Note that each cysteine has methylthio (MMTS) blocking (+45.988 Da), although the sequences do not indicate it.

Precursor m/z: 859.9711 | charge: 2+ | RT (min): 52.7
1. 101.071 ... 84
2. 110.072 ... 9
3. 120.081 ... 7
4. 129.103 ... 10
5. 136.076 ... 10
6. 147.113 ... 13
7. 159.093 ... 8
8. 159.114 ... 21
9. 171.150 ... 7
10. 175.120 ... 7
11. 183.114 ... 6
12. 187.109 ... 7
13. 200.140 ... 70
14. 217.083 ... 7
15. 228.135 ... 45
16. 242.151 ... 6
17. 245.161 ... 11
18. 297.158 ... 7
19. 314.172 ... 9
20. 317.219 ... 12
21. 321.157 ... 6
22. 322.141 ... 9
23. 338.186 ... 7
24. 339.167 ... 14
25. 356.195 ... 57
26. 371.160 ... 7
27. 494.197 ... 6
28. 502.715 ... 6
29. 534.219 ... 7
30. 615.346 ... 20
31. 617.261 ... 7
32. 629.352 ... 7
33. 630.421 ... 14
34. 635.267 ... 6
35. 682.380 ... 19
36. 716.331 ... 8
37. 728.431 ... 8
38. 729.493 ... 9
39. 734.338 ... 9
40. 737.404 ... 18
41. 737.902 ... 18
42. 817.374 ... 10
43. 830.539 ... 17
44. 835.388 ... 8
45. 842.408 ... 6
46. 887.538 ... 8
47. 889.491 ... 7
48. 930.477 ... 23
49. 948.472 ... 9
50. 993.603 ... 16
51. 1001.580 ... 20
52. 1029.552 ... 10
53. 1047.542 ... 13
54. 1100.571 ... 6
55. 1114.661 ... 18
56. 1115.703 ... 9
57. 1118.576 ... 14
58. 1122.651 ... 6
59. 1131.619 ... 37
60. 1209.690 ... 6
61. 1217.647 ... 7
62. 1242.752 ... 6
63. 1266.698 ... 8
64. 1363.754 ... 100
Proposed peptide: VVDYQLNGTQTLLVR
Match probability: 90%
Modified residues: none
Calculated monoisotopic mass: 1717.9363 Da
Precursor error: -5.0 ppm
Matched intensity: 17%
Backbone bonds with an ion: 5 of 14
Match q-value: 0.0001
Protein: Lysine--tRNA ligase, mitochondrial (MSK1, P32048)
Location: 216-230
Neutral mass: 1717.928 Da
Order not fixed by the main ion series: V1-D3, Y4-Q5, G8-V14
Fragment ions:
175.120 → y1
887.538 → y8
1001.580 → y9
1114.661 → y10
314.172 → b3
171.150 → a2
101.071 → imm. Q
136.076 → imm. Y

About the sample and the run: This one is from Saccharomyces cerevisiae. The peptides result from digestion with trypsin.